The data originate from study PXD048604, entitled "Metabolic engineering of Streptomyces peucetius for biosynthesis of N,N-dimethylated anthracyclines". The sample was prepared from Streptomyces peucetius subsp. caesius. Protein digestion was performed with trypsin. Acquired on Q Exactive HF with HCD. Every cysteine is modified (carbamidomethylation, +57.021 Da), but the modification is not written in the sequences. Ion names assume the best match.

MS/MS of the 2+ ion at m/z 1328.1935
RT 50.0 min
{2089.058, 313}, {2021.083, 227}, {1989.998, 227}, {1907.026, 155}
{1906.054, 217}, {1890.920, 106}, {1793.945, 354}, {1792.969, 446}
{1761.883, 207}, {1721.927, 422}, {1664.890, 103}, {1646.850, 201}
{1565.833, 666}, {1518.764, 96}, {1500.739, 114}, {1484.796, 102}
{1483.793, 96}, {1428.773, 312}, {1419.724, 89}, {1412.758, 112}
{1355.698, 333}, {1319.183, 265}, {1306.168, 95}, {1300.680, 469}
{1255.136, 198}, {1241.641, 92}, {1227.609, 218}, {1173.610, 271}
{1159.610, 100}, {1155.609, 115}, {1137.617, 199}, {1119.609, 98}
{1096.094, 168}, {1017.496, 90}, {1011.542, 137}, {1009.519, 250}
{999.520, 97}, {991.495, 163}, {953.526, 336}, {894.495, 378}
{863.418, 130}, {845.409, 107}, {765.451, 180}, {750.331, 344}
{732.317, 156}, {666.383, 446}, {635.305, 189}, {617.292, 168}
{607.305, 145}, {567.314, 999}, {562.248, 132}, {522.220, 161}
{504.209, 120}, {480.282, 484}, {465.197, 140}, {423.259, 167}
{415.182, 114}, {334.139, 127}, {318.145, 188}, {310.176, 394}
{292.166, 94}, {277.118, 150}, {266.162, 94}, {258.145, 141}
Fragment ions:
310.176	y2
423.259	y3
480.282	y4
567.314	y5
666.383	y6
765.451	y7
894.495	y8
1009.519	y9
1137.617	y10
1300.680	y11
1428.773	y12
1565.833	y13
1664.890	y14
1721.927	y15
1792.969	y16
1906.054	y17
953.526	y17^2+
2021.083	y18
1096.094	y20^2+
465.197	b4
522.220	b5
635.305	b6
750.331	b7
863.418	b8
1227.609	b12
1355.698	b13
1518.764	b14
1646.850	b15
1761.883	b16
1890.920	b17
1989.998	b18
2089.058	b19
1173.610	b22^2+
1255.136	b23^2+
292.166	y2-H2O
1119.609	y10-H2O
318.145	b3-H2O
504.209	b5-H2O
617.292	b6-H2O
732.317	b7-H2O
845.409	b8-H2O
1500.739	b14-H2O
607.305	a6
1319.183	prec-H2O^2+
258.145	SGL internal
266.162	HK internal
277.118	FE internal
334.139	FEG internal
415.182	EGID internal
Best match: TSFEGIDIAGVHKYKDEVVSGLYK
Confidence: 0.99
Monoisotopic mass: 2654.3592 Da | Mass error: +5.0 ppm | Bonds covered: 20 of 23 | Protein's organism: Streptomyces peucetius | Observed mass: 2654.372 Da | Stretches of unproven order: T1-E4